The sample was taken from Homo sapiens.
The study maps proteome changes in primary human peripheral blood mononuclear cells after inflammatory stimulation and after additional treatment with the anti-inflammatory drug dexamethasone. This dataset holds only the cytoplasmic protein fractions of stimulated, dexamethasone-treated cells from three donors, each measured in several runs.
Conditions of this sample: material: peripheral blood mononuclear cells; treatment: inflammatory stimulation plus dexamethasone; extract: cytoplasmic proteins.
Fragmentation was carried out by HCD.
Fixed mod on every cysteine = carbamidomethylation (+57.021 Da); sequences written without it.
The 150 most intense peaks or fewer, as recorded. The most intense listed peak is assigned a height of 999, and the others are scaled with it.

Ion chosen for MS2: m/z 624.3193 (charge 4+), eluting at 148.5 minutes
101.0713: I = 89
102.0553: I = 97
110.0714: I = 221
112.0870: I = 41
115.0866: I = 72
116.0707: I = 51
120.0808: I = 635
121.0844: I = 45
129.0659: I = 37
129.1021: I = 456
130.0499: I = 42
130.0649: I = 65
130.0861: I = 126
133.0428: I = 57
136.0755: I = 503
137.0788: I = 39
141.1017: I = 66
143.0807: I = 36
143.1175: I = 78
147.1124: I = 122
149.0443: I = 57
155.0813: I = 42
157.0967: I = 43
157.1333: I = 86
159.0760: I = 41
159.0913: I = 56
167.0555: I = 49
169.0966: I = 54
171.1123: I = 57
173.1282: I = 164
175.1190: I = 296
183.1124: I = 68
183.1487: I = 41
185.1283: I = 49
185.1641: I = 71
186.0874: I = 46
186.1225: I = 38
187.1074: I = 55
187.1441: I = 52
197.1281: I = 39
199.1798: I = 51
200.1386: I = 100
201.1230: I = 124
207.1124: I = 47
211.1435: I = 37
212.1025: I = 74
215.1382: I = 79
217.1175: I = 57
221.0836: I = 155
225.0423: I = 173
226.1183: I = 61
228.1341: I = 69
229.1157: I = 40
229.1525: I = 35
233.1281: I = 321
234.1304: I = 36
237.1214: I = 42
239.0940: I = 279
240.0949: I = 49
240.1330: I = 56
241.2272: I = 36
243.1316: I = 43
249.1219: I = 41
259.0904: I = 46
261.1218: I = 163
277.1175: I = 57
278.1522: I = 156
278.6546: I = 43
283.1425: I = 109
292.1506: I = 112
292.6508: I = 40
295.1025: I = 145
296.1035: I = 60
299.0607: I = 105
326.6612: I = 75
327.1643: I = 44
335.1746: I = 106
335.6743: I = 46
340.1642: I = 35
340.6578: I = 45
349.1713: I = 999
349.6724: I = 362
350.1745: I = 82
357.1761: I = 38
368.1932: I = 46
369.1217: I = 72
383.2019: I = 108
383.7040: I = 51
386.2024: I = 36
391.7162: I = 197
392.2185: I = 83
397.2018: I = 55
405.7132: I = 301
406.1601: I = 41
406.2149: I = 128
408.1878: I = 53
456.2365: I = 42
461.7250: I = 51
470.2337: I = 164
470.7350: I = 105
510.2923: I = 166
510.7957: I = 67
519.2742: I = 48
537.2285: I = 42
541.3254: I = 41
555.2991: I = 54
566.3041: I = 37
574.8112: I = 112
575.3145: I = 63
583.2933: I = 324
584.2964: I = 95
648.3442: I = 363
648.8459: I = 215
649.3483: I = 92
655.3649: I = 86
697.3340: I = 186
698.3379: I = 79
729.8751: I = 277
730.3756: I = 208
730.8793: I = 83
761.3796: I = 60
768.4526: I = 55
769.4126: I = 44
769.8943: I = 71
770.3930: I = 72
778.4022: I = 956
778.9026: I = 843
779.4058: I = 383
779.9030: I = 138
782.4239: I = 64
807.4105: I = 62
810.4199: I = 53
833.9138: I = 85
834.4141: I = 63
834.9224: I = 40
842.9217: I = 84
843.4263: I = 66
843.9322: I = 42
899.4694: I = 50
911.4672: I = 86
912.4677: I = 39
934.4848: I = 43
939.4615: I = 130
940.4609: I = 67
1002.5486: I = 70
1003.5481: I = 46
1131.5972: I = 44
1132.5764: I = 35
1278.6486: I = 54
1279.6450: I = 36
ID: STRTHNLEPYFESFINNLRR - 99%
Modifications: none; Theoretical neutral mass: 2493.2513 Da; Intensity explained: 68%; Bond coverage: 9 of 19; Precursor neutral mass: 2493.248 Da; Stretches of unproven order: S1-H5, S13-R19
Fragment annotation: imm. E at 102.0553; imm. H at 110.0714; imm. R-NH3 at 112.0870; imm. F at 120.0808; imm. F M+1 at 121.0844; imm. Y at 136.0755; imm. Y M+1 at 137.0788; y1 at 175.1190; internal NL-CO at 200.1386; internal LE-CO at 215.1382; internal NL at 228.1341; internal PY-CO at 233.1281; internal PY-CO M+1 at 234.1304; internal LE at 243.1316; internal FE-CO at 249.1219; internal PY at 261.1218; internal FE at 277.1175; b5-H2O^2+ at 283.1425; b5^2+ at 292.1506; b5^2+ M+1 at 292.6508; b6-H2O^2+ at 340.1642; b6-NH3^2+ at 340.6578; b6^2+ at 349.1713; b6^2+ M+1 at 349.6724; b6^2+ M+2 at 350.1745; internal NLE at 357.1761; b7-NH3^2+ at 397.2018; b7^2+ at 405.7132; b7^2+ M+1 at 406.2149; internal PYF at 408.1878; b8-NH3^2+ at 461.7250; b8^2+ at 470.2337; b8^2+ M+1 at 470.7350; y8^2+ at 510.2923; y8^2+ M+1 at 510.7957; y12^3+ at 519.2742; a5 at 555.2991; y9^2+ at 574.8112; y9^2+ M+1 at 575.3145; b5 at 583.2933; b5 M+1 at 584.2964; y10^2+ at 648.3442; y10^2+ M+1 at 648.8459; y10^2+ M+2 at 649.3483; y5-NH3 at 655.3649; b6 at 697.3340; b6 M+1 at 698.3379; y11^2+ at 729.8751; y11^2+ M+1 at 730.3756; y11^2+ M+2 at 730.8793; y6-NH3 at 768.4526; y12-NH3^2+ at 769.8943; y12-NH3^2+ M+1 at 770.3930; y12^2+ at 778.4022; y12^2+ M+1 at 778.9026; y12^2+ M+2 at 779.4058; y12^2+ M+3 at 779.9030; a7 at 782.4239; b7 at 810.4199; y13-H2O^2+ at 833.9138; y13-H2O^2+ M+1 at 834.4141; y13-H2O^2+ M+2 at 834.9224; y13^2+ at 842.9217; y13^2+ M+1 at 843.4263; y13^2+ M+2 at 843.9322; y14^2+ at 899.4694; a8 at 911.4672; a8 M+1 at 912.4677; b8 at 939.4615; b8 M+1 at 940.4609; y8-NH3 at 1002.5486; y8-NH3 M+1 at 1003.5481; y9-NH3 at 1131.5972; y10-NH3 at 1278.6486; y10-NH3 M+1 at 1279.6450